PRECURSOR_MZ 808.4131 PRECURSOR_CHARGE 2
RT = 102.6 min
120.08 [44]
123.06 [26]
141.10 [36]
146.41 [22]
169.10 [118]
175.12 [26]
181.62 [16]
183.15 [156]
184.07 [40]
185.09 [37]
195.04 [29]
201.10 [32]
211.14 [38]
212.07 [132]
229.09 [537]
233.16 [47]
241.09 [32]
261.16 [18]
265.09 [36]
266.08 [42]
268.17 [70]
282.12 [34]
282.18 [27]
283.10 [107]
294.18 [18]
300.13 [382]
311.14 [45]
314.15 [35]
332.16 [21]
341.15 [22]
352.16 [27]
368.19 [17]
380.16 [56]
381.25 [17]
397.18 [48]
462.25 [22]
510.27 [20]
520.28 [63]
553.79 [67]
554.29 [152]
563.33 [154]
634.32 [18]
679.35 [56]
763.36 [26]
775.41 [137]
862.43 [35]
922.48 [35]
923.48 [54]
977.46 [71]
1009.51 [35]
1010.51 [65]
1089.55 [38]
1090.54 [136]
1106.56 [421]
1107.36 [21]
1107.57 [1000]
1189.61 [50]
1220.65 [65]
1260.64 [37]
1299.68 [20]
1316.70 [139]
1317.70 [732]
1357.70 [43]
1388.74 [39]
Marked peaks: 229.09 is b2, 1106.56 is y9, 300.13 is b3, 183.15 is int PI-CO, 563.33 is y4, 1316.70 is y11, 775.41 is y6, 212.07 is b2-NH3, 169.10 is int AP, 283.10 is b3-NH3, 553.79 is y9++, 380.16 is b4-NH3, 397.18 is b4, 233.16 is int LF-CO, 120.08 is imm F, 211.14 is int PI, 185.09 is int PS, 141.10 is int AP-CO, 314.15 is int PSF-H2O, 922.48 is y7, 1009.51 is y8, 282.12 is b3-H2O, 201.10 is a2, 282.18 is int API, 175.12 is y1, 341.15 is int PDQ, 332.16 is int PSF, 510.27 is b5, 1299.68 is y11-NH3, 261.16 is int LF
Assignment: NNAPIPSFPDQLFR
Posterior probability: 0.99
Molecular formula: C74H110N20O21; Mass error: -2.3 ppm; Intensity explained: 49%; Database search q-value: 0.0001; Residues whose order the peaks leave open: P9-D10, Q11-F13

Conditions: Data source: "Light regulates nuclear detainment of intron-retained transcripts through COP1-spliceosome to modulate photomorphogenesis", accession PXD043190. Sampled organism(s): Arabidopsis thaliana. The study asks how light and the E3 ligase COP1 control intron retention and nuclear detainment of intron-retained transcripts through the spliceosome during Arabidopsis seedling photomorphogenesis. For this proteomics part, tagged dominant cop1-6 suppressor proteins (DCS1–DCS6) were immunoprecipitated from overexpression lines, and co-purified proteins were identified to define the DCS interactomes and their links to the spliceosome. Sample conditions: genotype: DCS1 overexpression (YFP tag); treatment: immunoprecipitation bait DCS1 (YFP tag). The digestion used trypsin. Mass spectrometer Orbitrap Fusion, fragmentation HCD.